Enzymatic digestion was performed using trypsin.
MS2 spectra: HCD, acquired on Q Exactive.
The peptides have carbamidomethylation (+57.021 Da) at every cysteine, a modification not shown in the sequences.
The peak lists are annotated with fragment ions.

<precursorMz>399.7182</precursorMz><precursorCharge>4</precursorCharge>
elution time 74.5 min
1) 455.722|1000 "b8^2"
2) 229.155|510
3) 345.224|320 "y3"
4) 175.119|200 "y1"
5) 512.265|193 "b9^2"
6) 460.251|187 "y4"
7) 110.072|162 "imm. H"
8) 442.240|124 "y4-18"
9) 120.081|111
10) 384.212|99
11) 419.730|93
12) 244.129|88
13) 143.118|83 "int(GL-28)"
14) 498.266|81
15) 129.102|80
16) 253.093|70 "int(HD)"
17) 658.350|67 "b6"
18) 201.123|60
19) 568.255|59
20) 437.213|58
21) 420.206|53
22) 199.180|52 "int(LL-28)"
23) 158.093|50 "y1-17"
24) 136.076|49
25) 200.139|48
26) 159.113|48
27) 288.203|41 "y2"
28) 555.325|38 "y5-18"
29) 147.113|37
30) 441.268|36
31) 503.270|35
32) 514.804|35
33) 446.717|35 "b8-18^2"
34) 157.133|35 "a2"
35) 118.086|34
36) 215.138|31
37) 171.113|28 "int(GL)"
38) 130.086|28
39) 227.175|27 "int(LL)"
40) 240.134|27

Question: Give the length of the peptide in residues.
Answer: Residues: 14.

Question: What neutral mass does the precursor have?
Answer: (m/z − 1.00728) × 4 = 1594.844 Da.

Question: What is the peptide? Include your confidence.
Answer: ALRDTTHDLLDGLR
How sure: almost certain

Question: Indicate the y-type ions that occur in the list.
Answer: y1, y2, y3 and y4.

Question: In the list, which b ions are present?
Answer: b6, b8 and b9.

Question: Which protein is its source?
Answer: W2 domain-containing protein (NEMVEDRAFT_v1g218444, A7SW76), residues 964 to 977 (shared; other genes: 3).